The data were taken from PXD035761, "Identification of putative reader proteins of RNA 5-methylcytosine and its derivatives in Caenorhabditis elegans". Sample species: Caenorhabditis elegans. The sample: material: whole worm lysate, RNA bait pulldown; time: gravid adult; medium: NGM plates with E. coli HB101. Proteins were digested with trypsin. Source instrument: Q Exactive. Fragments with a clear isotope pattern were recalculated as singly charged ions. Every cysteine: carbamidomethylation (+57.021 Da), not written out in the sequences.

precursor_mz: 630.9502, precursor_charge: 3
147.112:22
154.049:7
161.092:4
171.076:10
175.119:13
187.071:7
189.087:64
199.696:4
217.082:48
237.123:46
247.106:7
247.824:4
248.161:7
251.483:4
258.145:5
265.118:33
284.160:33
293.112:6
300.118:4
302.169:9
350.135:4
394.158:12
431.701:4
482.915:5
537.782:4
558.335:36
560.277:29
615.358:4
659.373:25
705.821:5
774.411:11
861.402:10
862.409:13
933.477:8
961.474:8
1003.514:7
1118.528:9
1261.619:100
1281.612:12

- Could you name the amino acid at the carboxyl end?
  Lysine [K].

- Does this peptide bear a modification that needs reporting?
  No, nothing to report.

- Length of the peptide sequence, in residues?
  It contains 17 residues.

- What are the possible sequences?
  SETYEYDASADTPASRK (near certain, 99%)

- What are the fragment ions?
  147.112 -> y1, 558.335 -> y5, 659.373 -> y6, 774.411 -> y7, 1003.514 -> y10, 1118.528 -> y11, 1281.612 -> y12, 705.821 -> y13++, 217.082 -> b2, 300.118 -> b3-H2O, 189.087 -> a2, 350.135 -> int YDA, 394.158 -> int ETY

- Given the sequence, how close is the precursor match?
  The error is +0.5 ppm relative to the theoretical m/z of 630.9499.

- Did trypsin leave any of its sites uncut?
  The chain stayed uncut after R16, which makes 1.

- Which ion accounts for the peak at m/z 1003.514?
  At m/z 1003.514 the ion is y10, which denotes the last 10 residues (ASADTPASRK), charge 1+.